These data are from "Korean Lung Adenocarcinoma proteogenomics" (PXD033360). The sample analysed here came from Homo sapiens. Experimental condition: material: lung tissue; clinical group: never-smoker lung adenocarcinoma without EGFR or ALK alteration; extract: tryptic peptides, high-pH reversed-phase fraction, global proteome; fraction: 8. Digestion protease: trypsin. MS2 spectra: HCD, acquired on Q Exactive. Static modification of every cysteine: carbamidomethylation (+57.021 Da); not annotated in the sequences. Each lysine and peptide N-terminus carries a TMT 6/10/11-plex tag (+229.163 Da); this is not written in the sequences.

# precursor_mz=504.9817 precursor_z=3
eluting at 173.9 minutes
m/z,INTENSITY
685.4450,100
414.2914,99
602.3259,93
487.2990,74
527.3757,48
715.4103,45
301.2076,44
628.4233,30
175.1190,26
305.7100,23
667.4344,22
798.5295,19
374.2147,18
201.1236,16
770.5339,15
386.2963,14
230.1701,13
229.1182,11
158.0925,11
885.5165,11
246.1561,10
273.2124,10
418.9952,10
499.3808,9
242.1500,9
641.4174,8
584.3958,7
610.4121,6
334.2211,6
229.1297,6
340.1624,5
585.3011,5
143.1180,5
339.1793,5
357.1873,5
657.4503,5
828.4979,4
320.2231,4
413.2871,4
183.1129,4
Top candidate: ALLTGLLDLQAR
Confidence: very strong, 99%
Other possibilities: none
PTMs: only the fixed ones; Chemical formula: C65[13C]4H122N17[15N]O19; Calculated monoisotopic mass: 1511.9238 Da; Error: -0.4 ppm; Cleavages seen: 11 of 11; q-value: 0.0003; Species: Homo sapiens
Fragment annotation:
685.4450,b5
414.2914,b2
602.3259,y5
487.2990,y4
527.3757,b3
715.4103,y6
301.2076,b1
628.4233,b4
175.1190,y1
667.4344,b5-H2O
798.5295,b6
374.2147,y3
201.1236,int. LD-CO
770.5339,a6
386.2963,a2
230.1701,intact tag
229.1182,int. LD
158.0925,y1-NH3
885.5165,y8
246.1561,y2
273.2124,a1
499.3808,a3
242.1500,int. LQ
610.4121,b4-H2O
229.1297,y2-NH3
585.3011,y5-NH3
357.1873,y3-NH3
657.4503,a5
828.4979,y7